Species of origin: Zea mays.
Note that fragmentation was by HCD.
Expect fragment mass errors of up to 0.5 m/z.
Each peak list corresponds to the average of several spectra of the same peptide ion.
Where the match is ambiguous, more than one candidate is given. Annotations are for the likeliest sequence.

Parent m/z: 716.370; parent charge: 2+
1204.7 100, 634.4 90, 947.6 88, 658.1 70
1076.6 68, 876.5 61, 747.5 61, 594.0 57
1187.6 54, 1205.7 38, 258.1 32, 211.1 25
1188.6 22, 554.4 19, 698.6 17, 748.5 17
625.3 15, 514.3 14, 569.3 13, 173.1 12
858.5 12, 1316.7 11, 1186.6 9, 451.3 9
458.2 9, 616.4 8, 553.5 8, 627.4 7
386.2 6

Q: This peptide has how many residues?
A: 13 residues long.

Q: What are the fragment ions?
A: 634.4 (y6), 747.5 (y7 +L), 876.5 (y8 +E), 947.6 (y9 +A), 1076.6 (y10 +E), 1204.7 (y11 +Q), 616.4 (y6-H2O), 858.5 (y8-H2O), 1186.6 (y11-H2O), 1187.6 (y11-NH3), 594.0 (y11-H2O^2), 658.1 (y12-H2O^2), 211.1 (b2-NH3), 748.5 (y7 M+1), 1188.6 (y11-NH3 M+1), 1205.7 (y11 M+1)

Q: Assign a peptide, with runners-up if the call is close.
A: VQQEAELALSESK [99%]

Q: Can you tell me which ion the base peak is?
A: The signal at m/z 1204.7 corresponds to y11, namely the last 11 residues (QEAELALSESK), charge 1+.